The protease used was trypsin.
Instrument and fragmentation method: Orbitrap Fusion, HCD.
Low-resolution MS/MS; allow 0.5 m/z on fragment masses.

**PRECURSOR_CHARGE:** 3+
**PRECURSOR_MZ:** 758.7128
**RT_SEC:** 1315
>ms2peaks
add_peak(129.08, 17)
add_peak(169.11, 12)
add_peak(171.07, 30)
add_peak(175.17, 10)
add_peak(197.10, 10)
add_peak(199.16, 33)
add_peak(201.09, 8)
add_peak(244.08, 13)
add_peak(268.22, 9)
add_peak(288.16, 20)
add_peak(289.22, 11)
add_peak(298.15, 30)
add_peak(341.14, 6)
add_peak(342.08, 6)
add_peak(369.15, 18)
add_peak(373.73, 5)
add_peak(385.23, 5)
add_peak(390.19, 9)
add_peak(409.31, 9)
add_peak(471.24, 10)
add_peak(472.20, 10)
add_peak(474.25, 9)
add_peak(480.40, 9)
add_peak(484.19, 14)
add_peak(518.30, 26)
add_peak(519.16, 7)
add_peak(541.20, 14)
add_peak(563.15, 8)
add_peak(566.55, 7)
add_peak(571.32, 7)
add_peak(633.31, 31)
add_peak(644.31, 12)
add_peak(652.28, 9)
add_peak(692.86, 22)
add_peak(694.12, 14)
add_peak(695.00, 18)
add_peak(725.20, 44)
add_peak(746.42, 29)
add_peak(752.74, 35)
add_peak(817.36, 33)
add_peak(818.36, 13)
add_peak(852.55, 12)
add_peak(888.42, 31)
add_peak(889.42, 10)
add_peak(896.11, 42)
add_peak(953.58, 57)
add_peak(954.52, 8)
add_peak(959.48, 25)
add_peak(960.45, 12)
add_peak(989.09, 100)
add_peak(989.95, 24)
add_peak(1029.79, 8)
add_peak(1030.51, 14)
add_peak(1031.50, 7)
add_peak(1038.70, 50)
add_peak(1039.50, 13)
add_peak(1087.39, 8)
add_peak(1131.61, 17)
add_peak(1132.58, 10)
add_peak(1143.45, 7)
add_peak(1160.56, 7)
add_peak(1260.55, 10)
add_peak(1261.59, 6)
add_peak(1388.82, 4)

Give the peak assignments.
175.17 -> y1, 390.19 -> y3, 518.30 -> y4, 633.31 -> y5, 746.42 -> y6, 373.73 -> y6(2+), 817.36 -> y7, 409.31 -> y7(2+), 888.42 -> y8, 959.48 -> y9, 480.40 -> y9(2+), 1030.51 -> y10, 1131.61 -> y11, 566.55 -> y11(2+), 1260.55 -> y12, 1388.82 -> y13, 695.00 -> y13(2+), 852.55 -> y16(2+), 896.11 -> y17(2+), 953.58 -> y18(2+), 989.09 -> y19(2+), 1038.70 -> y20(2+), 692.86 -> y20(3+), 1087.39 -> y21(2+), 725.20 -> y21(3+), 199.16 -> b2, 298.15 -> b3, 369.15 -> b4, 484.19 -> b5, 571.32 -> b6, 1143.45 -> b11, 694.12 -> b14(2+), 171.07 -> a2, 341.14 -> a4, 519.16 -> y4 13C, 818.36 -> y7 13C, 889.42 -> y8 13C, 960.45 -> y9 13C, 1031.50 -> y10 13C, 1132.58 -> y11 13C, 1261.59 -> y12 13C

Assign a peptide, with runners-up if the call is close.
TPVADSEADKETAAAALDKTNR (confidence 0.99)

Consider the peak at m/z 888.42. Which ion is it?
The ion observed at m/z 888.42 is y8. It represents the last 8 residues (AALDKTNR), charge 1+.

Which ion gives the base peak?
m/z 989.09 is labelled y19(2+), which refers to the last 19 residues (ADSEADKETAAAALDKTNR), charge 2+.

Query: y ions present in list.
y1, y3, y4, y5, y6, y7, y8, y9, y10, y11, y12, y13, y16, y17, y18, y19, y20 and y21.

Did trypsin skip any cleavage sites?
2 in total, after K10 and K19.